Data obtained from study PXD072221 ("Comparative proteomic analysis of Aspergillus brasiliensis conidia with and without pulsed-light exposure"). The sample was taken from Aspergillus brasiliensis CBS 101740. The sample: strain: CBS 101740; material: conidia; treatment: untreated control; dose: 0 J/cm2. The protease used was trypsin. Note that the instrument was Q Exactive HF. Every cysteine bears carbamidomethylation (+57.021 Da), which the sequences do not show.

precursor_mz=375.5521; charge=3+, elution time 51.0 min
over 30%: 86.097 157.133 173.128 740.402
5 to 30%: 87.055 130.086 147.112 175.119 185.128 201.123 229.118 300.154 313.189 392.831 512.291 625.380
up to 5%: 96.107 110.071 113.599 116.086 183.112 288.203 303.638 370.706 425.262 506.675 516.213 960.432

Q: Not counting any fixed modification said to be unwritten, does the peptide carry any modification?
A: No.

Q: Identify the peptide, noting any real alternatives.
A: SLALDLSHLR
Conf.: 0.99
Runners-up: nothing close

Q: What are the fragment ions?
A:
173.128 a2
86.097 immonium L/I
157.133 int. LA-CO
740.402 y6
201.123 b2
512.291 y4
625.380 y5
175.119 y1
185.128 int. LA
229.118 int. LD
300.154 int. ALD
313.189 y5 2+
425.262 y3
288.203 y2
370.706 y6 2+
183.112 b2-H2O
110.071 immonium H

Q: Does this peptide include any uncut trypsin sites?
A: No.

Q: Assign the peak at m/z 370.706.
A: m/z 370.706 corresponds to y6 2+, i.e. the last 6 residues (DLSHLR), charge 2+.

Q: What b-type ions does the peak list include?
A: b2.